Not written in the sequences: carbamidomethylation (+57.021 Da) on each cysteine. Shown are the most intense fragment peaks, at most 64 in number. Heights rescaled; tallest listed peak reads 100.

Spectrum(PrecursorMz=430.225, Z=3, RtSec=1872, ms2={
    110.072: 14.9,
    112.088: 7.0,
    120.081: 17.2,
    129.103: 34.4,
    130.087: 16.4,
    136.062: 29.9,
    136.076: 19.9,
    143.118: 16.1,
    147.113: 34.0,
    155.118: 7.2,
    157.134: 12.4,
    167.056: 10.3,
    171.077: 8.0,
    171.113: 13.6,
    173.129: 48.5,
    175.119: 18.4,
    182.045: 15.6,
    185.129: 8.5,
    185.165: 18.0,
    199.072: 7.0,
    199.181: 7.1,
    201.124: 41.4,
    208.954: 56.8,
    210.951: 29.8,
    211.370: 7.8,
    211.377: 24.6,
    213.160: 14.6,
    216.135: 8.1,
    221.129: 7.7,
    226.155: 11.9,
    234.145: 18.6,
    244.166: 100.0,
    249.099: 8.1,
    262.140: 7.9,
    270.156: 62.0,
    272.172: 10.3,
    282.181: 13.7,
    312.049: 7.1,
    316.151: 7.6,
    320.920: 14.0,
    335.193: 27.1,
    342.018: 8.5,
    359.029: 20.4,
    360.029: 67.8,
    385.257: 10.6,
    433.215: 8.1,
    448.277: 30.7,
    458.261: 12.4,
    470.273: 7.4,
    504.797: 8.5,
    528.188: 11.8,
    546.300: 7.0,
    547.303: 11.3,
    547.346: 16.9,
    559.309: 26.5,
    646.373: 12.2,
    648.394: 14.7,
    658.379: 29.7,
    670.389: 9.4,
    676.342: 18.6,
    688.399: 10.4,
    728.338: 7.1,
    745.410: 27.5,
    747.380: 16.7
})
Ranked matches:
1) DM(ox)QHLTVLTSK	0.99
Mods: oxidation on M2
Elemental formula: C54H93N15O19S
Share of listed intensity explained: 20%
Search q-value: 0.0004
From protein: Neuroendocrine convertase 2 (Pcsk2, P21661)
Taxon: Mus musculus
Stretches of unproven order: D1-H4
Interpreted peaks:
- 129.103: y1-H2O
- 147.113: y1
- 448.277: y4
- 335.193: y3
- 234.145: y2
- 547.346: y5
- 130.087: y1-NH3
- 110.072: immonium H
- 648.394: y6
- 528.188: b4
- 504.797: y9-H2O^2
- 216.135: y2-H2O
- 199.072: b2-CH4SO
Likely also present: LSVTVDPK, charge 2, m/z 429.75; its peaks: b2 201.124, y2 244.166, y4 458.261, y5 559.309, y6 658.379, y7 745.410

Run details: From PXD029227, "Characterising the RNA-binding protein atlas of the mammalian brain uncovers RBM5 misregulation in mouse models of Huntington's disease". Organism of origin: Mus musculus. Conditions of this sample: material: brain hemisphere dissociated cells; genotype: wild type (R6/2 littermate); treatment: UV cross-linked (254 nm); extract: oligo(dT) pull-down of RNA-bound peptides; method: Q Exactive HF, C18 nanoLC, DDA. Digest: trypsin. The fragmentation method was HCD.